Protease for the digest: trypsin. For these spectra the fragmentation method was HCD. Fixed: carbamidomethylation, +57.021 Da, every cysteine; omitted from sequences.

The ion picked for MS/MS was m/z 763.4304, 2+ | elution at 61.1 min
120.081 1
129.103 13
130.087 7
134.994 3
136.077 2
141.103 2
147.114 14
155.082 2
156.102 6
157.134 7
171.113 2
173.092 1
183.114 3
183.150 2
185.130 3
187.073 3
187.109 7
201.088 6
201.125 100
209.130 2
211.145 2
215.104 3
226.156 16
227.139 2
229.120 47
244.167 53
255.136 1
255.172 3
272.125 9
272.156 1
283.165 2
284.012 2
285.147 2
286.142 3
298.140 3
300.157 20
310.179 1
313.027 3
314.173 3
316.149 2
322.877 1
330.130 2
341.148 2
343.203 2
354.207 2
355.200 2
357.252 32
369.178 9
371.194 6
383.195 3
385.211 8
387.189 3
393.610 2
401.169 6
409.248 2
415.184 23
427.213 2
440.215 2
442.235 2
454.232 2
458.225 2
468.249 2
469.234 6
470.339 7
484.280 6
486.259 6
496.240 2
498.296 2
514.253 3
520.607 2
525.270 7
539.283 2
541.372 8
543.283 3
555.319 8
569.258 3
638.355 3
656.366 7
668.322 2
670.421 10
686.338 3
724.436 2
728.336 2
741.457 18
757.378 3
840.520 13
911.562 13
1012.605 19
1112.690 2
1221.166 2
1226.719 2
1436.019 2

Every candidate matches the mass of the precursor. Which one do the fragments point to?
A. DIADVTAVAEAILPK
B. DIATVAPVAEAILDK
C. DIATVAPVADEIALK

Answer: A
How many b and y ions does each candidate match? 16 for A, 4 for B and 4 for C.

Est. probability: 0.99
Interpreted peaks: 129.103 [y1-H2O], 130.087 [y1-NH3], 147.114 [y1], 155.082 [TA-H2O internal], 157.134 [IA-CO internal], 171.113 [AV internal], 173.092 [TA internal], 183.150 [LP-CO internal], 185.130 [IA internal], 187.073 [AD internal], 187.109 [DV-CO internal], 201.088 [AE internal], 201.125 [a2], 211.145 [LP internal], 215.104 [DV internal], 226.156 [y2-H2O], 227.139 [y2-NH3], 229.120 [b2], 244.167 [y2], 272.125 [AEA internal], 286.142 [ADV internal], 298.140 [DVT-H2O internal], 300.157 [b3], 314.173 [EAI internal], 316.149 [DVT internal], 343.203 [TAVA internal], 357.252 [y3], 371.194 [AVAE internal], 385.211 [AEAI internal], 387.189 [a4], 415.184 [b4], 470.339 [y4], 486.259 [a5], 496.240 [b5-H2O], 498.296 [y10-NH3^2+], 514.253 [b5], 541.372 [y5], 668.322 [b7-H2O], 670.421 [y6], 686.338 [b7], 724.436 [y7-NH3], 741.457 [y7], 840.520 [y8], 911.562 [y9], 1012.605 [y10], 1226.719 [y12]